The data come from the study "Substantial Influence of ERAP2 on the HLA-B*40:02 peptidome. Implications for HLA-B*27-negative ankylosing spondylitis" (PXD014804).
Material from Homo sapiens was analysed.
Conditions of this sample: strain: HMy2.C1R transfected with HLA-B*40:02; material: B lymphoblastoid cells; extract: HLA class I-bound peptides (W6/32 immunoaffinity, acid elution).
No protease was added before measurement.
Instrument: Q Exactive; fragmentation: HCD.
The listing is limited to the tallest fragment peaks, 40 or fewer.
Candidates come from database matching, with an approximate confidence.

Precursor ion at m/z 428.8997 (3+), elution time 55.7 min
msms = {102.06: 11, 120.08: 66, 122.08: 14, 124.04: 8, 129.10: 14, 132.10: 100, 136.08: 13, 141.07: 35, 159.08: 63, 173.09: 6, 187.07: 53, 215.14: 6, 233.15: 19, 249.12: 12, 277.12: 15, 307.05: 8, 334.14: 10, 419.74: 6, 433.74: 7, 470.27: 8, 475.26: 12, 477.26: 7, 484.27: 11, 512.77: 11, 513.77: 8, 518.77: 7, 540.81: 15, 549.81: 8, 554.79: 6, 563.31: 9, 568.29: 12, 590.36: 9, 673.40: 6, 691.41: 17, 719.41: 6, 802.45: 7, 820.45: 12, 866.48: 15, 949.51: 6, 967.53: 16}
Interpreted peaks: 102.06 -> imm. E, 120.08 -> imm. F, 132.10 -> y1, 136.08 -> imm. Y, 159.08 -> a2, 173.09 -> int AT, 187.07 -> b2, 215.14 -> y2-H2O, 233.15 -> y2, 249.12 -> int EF-CO, 277.12 -> int EF, 334.14 -> b3, 540.81 -> y9-H2O++, 549.81 -> y9++, 568.29 -> b10-H2O++
Putative IDs: {"GEFEKKYVATL": "90%"}
Modifications: none
Mass error: +0.9 ppm
Share of listed intensity explained: 61%
Bond coverage: 4 of 10
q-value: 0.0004
Source protein: GTP-binding nuclear protein Ran (RAN, P62826)
Species: Homo sapiens
Measured neutral mass: 1283.677 Da
Order taken from the database: G1-E2, E4-A9